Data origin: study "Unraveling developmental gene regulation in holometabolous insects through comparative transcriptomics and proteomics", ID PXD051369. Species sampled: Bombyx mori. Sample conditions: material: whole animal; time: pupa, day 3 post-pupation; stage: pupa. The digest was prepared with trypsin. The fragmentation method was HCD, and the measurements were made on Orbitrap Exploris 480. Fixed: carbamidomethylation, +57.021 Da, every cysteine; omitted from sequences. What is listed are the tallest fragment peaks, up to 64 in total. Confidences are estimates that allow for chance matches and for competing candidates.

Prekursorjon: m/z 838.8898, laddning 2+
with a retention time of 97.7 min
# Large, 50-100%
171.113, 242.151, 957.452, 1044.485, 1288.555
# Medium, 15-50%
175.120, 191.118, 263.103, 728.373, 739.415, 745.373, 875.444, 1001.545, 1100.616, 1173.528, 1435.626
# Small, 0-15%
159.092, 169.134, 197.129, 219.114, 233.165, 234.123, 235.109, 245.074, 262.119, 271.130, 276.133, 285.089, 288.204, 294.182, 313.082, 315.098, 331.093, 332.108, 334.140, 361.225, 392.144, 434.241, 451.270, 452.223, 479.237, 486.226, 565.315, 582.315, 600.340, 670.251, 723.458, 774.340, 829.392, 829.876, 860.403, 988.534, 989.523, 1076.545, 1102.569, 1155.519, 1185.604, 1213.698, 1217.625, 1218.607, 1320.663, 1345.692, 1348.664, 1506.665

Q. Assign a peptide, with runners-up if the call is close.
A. GLAFDESPDYMYLR - secure

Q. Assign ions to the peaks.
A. {"b2": 171.113, "y1": 175.120, "internal AF-28": 191.118, "internal AF": 219.114, "internal FD-28": 235.109, "b3": 242.151, "internal FD": 263.103, "y2": 288.204, "internal DES": 332.108, "internal AFD": 334.140, "internal FDE": 392.144, "y3-17": 434.241, "y3": 451.270, "y5": 745.373, "parent-18^2+": 829.876, "y6": 860.403, "y7": 957.452, "y8": 1044.485, "y9-18": 1155.519, "y9": 1173.528, "y10": 1288.555, "y11": 1435.626, "y12": 1506.665}

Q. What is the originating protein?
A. non-specific serine/threonine protein kinase (692729, A0A8R2DNZ4), residues 266 to 279.

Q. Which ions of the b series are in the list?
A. b2 and b3.